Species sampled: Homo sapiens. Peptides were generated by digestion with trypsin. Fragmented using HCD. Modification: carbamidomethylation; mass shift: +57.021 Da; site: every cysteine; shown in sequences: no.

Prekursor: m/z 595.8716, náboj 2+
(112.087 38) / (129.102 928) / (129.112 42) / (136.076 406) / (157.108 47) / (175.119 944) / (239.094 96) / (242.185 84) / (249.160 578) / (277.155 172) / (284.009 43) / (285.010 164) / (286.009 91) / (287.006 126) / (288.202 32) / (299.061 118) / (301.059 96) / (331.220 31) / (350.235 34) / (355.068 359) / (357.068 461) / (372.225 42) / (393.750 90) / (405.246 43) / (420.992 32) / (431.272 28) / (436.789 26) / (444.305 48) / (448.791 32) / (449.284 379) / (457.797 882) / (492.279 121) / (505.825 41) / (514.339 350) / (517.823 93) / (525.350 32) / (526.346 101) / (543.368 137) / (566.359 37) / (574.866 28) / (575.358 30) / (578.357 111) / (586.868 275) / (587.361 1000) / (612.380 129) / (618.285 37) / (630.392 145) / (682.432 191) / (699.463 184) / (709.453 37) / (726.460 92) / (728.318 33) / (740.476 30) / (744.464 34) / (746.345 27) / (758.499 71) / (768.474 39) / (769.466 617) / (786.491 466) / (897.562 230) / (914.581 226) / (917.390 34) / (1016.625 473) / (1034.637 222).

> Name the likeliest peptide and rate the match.
#1 YLKSGVVLRR (99%)

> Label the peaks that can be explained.
175.119	y1
331.220	y2
444.305	y3
543.368	y4
699.463	y6
350.235	y6²⁺
786.491	y7
393.750	y7²⁺
914.581	y8
457.797	y8²⁺
514.339	y9²⁺
277.155	b2
405.246	b3
492.279	b4
1016.625	b9
157.108	y1-H2O
526.346	y4-NH3
682.432	y6-NH3
768.474	y7-H2O
769.466	y7-NH3
897.562	y8-NH3
448.791	y8-H2O²⁺
449.284	y8-NH3²⁺
505.825	y9-NH3²⁺
249.160	a2
586.868	precursor-H2O²⁺
587.361	precursor-NH3²⁺
242.185	int LK
372.225	int KSGV
112.087	R-NH3 immonium
129.112	R immonium
136.076	Y immonium

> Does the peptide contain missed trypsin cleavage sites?
Yes; the enzyme missed 2, after K3 and R9.